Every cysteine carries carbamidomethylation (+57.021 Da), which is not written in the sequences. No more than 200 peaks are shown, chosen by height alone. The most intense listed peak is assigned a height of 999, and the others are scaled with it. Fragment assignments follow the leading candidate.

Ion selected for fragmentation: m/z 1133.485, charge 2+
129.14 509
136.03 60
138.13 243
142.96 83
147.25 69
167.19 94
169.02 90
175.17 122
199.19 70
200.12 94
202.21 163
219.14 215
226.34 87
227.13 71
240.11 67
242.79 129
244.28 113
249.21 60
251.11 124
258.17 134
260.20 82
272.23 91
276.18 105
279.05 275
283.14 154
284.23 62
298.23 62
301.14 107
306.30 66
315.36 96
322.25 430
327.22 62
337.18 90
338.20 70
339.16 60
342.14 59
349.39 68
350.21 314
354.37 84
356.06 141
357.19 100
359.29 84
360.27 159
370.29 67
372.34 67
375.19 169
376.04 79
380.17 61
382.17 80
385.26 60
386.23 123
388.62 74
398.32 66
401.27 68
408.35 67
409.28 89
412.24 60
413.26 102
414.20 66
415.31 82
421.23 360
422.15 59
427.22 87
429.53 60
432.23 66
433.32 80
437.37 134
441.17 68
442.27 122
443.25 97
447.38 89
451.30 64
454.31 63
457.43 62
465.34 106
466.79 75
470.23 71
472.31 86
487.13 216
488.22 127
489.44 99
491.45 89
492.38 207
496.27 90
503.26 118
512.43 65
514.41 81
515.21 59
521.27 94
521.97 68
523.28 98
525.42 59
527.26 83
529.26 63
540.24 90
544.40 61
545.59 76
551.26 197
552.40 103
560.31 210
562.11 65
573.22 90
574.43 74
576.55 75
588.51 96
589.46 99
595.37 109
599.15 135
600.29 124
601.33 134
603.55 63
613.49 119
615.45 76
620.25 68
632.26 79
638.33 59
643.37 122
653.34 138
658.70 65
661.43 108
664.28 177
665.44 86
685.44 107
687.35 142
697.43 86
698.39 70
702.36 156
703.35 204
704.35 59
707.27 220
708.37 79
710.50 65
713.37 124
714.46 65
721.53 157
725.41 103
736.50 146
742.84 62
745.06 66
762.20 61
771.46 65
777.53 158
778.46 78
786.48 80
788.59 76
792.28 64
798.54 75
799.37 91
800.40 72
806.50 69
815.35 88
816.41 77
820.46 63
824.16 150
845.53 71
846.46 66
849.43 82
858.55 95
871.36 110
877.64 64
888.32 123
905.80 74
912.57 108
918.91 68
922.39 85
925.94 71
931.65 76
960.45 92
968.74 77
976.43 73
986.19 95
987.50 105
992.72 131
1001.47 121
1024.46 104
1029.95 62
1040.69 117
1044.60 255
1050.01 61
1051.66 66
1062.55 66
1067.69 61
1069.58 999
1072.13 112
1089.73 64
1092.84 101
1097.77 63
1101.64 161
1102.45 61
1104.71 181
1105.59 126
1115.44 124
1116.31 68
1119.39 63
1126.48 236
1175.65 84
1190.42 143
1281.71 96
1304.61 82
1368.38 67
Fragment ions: y2 or a3 at 322.25, b4 at 421.23, b3 at 350.21, b2 at 279.05, b5 at 492.38, b7-H2O at 703.35, b7 at 721.53, y14²⁺ at 824.16, y10 at 1190.42, y5 at 653.34, y3 at 437.37, a2 at 251.11, y9-H2O or b11-H2O at 1115.44, y1 at 175.17, a8 at 806.50, b6 at 620.25, Y immonium at 136.03, b4 isotope at 422.15
Best candidate: DYAAAQTIEIGM[Oxidation]ADM[Oxidation]SEDFR (near certain, 99%)
Elemental formula: C94H144N24O37S2; Explained intensity: 15%; Bonds covered: 10 of 19; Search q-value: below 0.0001; Precursor neutral mass: 2264.955 Da; Stretches of unproven order: D1-Y2, I8-I10, G11-M15, S16-E17, D18-F19

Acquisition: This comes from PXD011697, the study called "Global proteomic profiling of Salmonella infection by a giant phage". Sample details: organism: Salmonella enterica serovar Typhimurium; material: cells; medium: M9CA medium with glucose. Proteolysis: trypsin. MS instrument: Orbitrap Fusion Lumos. Fragment masses are of low resolution, good to about 0.5 m/z.